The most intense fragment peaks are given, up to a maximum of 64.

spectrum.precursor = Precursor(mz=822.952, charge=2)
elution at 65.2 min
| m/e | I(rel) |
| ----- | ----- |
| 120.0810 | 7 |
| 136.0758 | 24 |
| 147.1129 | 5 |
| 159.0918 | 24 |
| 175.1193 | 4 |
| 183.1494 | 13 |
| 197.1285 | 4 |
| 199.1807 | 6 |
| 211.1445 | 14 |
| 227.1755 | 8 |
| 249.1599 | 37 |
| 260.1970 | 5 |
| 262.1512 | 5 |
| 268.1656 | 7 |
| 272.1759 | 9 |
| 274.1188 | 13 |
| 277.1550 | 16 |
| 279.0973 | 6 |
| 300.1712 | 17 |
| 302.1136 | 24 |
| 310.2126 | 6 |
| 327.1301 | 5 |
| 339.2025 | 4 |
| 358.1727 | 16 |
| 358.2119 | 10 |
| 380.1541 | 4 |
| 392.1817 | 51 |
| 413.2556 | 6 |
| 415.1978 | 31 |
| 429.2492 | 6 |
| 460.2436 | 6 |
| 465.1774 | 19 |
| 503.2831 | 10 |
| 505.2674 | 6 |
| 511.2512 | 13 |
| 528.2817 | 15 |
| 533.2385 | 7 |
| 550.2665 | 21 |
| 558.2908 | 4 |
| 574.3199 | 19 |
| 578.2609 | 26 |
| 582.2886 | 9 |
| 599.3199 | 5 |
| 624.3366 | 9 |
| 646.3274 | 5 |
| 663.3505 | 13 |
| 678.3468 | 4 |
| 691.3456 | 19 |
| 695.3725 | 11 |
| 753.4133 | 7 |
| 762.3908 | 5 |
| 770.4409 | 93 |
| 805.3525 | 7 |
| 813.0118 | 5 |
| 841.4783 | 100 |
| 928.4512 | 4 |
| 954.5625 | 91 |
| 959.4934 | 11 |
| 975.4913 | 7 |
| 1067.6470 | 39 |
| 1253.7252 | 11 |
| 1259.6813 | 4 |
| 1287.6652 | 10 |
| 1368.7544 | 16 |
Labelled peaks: 841.4783 is y8, 770.4409 is y7, 954.5625 is y9, 392.1817 is b3, 1067.6470 is y10, 249.1599 is a2, 415.1978 is internal-DWL, 578.2609 is b4, 136.0758 is immonium Y, 159.0918 is immonium W, 302.1136 is internal-DW, 550.2665 is a4, 691.3456 is b5, 574.3199 is y5, 465.1774 is internal-YDW, 300.1712 is internal-WL, 277.1550 is b2, 1368.7544 is y12, 528.2817 is internal-DWLI, 274.1188 is internal-DW-28, 511.2512 is internal-PVANE, 663.3505 is a5, 1253.7252 is y11, 503.2831 is y4, 272.1759 is internal-WL-28, 624.3366 is internal-PVANEL, 227.1755 is internal-LI, 753.4133 is y7-17, 268.1656 is internal-APV, 279.0973 is internal-YD, 413.2556 is internal-WLI, 199.1807 is internal-LI-28, 147.1129 is y1, 260.1970 is y2, 197.1285 is internal-PV, 339.2025 is internal-APVA
Sequence: LYDWLIAPVANELK
Confidence in the match: 99%
Alternative assignments: none found
PTMs: none
Explained intensity: 80%
Backbone bonds with an ion: 10 of 13
Taxon: Synechocystis sp.

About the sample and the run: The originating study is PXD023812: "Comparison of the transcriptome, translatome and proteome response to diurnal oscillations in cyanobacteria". Taxonomy: Synechocystis sp. PCC 6803 substr. GT-I. Digestion: trypsin. Data were collected with HCD fragmentation on Q Exactive HF.